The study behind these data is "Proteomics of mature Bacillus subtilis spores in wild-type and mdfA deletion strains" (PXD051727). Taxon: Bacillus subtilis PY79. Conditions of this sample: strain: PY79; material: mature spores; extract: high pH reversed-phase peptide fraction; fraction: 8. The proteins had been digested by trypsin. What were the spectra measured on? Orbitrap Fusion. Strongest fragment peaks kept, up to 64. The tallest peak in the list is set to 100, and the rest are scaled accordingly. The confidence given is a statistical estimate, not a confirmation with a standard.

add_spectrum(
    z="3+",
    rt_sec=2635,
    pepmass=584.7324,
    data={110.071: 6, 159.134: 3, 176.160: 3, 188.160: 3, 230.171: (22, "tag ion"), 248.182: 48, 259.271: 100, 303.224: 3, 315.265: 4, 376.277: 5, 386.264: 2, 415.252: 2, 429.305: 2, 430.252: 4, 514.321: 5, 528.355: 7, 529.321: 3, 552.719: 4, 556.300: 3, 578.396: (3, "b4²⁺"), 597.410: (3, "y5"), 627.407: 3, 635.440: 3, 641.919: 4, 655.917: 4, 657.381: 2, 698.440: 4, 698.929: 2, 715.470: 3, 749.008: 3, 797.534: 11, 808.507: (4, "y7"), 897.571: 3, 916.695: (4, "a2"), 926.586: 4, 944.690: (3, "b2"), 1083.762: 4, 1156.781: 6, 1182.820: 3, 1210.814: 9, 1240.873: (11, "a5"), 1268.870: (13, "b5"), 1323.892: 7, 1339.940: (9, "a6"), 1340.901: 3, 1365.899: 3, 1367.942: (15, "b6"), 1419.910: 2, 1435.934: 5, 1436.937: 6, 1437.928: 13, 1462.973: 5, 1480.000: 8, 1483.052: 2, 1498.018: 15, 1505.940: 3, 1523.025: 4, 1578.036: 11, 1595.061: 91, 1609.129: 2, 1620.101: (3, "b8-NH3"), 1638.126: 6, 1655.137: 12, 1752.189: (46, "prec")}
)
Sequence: [TMT6plex]-K[TMT6plex]K[TMT6plex]PNLVIRP
P(correct): 0.90
Calculated mass: 1751.1754 Da
Error: -0.0 ppm
Intensity explained: 22%
Bond coverage: 4 of 8
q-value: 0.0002
Source protein: Fructose-1,6-bisphosphatase class 2 (glpX, Q03224)
Position in protein: 313-321
Protein's organism: Bacillus subtilis
Order not fixed by the main ion series: K1-K2, P3-N4, I7-P9